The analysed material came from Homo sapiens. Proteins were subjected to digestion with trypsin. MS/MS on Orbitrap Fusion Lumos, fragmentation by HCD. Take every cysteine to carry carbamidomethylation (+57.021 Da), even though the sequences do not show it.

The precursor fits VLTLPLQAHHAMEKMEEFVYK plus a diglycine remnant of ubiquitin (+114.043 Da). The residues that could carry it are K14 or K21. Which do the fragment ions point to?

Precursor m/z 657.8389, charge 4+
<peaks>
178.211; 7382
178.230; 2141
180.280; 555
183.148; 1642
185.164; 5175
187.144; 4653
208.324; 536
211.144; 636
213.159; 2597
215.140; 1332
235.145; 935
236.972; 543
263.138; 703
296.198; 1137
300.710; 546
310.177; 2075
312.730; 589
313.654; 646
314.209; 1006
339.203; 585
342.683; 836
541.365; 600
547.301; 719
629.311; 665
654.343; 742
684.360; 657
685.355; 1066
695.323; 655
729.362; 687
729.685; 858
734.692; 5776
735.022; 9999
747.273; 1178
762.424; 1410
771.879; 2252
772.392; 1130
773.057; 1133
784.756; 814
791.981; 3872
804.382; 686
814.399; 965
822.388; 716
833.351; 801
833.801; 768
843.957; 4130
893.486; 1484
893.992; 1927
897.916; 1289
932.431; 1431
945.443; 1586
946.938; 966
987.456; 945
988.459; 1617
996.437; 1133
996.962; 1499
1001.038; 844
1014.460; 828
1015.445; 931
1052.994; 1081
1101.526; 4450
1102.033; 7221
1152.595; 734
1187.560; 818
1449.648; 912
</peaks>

Site = K14; peptide = VLTLPLQAHHAMEK(gg)MEEFVYK. K14 fits y2 at 310.177, y5 at 685.355 and y7 at 945.443; the alternative, K21, fails to.

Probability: 0.99
Peak annotations: a2 = 185.164, b2 = 213.159, b3-H2O = 296.198, y2 = 310.177, b3 = 314.209, int(PLQ) = 339.203, b10-NH3²⁺ = 547.301, int(PLQAHH) = 684.360, y5 = 685.355, y17³⁺ = 734.692, y17³⁺+i = 735.022, y18³⁺ = 772.392, y6 = 814.399, y14²⁺ = 932.431, y7 = 945.443, y15-H2O²⁺ = 987.456, y16²⁺ = 1052.994, y17²⁺ = 1101.526, b18-NH3²⁺ = 1102.033, y8 = 1187.560